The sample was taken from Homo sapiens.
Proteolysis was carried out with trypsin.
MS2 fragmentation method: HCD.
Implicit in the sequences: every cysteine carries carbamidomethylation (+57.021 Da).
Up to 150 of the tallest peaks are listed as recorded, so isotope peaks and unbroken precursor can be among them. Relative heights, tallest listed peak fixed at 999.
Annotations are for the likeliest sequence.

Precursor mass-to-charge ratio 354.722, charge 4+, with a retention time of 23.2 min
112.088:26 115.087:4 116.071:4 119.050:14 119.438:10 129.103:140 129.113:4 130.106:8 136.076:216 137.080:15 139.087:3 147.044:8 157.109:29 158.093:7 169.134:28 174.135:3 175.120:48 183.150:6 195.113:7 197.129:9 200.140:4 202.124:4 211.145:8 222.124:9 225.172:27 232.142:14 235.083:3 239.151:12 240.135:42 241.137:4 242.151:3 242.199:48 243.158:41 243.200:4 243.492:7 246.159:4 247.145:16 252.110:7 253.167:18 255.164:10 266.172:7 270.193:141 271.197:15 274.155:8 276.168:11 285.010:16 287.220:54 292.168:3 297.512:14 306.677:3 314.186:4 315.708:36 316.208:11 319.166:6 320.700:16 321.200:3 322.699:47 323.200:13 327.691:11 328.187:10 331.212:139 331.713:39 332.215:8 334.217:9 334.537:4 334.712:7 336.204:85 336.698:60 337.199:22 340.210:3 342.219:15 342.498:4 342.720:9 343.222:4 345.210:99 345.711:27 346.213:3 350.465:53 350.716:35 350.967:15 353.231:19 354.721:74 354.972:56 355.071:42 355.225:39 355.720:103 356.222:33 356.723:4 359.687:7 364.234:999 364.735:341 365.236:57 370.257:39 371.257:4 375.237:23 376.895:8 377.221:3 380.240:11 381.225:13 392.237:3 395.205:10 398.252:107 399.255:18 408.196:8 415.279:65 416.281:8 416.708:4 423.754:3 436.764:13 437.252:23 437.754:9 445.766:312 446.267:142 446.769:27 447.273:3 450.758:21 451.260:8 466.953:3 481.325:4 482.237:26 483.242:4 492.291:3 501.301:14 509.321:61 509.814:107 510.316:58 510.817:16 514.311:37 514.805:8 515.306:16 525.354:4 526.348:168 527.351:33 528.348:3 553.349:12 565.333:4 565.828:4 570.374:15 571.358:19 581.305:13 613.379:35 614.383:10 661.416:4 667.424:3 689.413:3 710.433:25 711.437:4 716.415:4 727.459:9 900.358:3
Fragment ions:
175.120	y1 +R
276.168	y2 +T
375.237	y3 +V
266.172	y4^2+ +R
315.708	y5^2+ +V
727.459	y6 +P
364.234	y6^2+
243.158	y6^3+
445.766	y7^2+ +Y
297.512	y7^3+
509.814	y8^2+ +K
340.210	y8^3+
270.193	b2 +RL
398.252	b3 +Q
526.348	b4 +K
689.413	b5 +Y
345.210	b5^2+
157.109	y1-H2O
158.093	y1-NH3
514.311	y4-NH3
613.379	y5-NH3
710.433	y6-NH3
436.764	y7-H2O^2+
437.252	y7-NH3^2+
501.301	y8-NH3^2+
565.333	y9-NH3^2+
253.167	b2-NH3
380.240	b3-H2O
381.225	b3-NH3
509.321	b4-NH3
255.164	b4-NH3^2+
336.204	b5-H2O^2+
336.698	b5-NH3^2+
129.113	a1
242.199	a2
370.257	a3
661.416	a5
350.465	p-NH3^4+
354.721	p^4+
169.134	int. PV-CO
197.129	int. PV
242.151	int. LQ
292.168	int. KY
353.231	int. PVR
553.349	int. PVRVT
112.088	immonium R-NH3
136.076	immonium Y
137.080	immonium Y 13C
243.200	a2 13C
243.492	y6^3+ 13C
271.197	b2 13C
316.208	y5^2+ 13C
337.199	b5-NH3^2+ 13C
345.711	b5^2+ 13C
346.213	b5^2+ 13C2
350.716	p-NH3^4+ 13C
350.967	p-NH3^4+ 13C2
354.972	p^4+ 13C
355.225	p^4+ 13C2
364.735	y6^2+ 13C
365.236	y6^2+ 13C2
371.257	a3 13C
399.255	b3 13C
437.754	y7-NH3^2+ 13C
446.267	y7^2+ 13C
446.769	y7^2+ 13C2
447.273	y7^2+ 13C3
510.316	y8^2+ 13C
510.817	y8^2+ 13C2
527.351	b4 13C
614.383	y5-NH3 13C
711.437	y6-NH3 13C
Best hit: RLQKYPVRVTR, 0.99
Formula: C63H110N22O15; Monoisotopic mass: 1414.8521 Da; Intensity explained: 76%; Bond coverage: 9 of 10; Protein's organism: Homo sapiens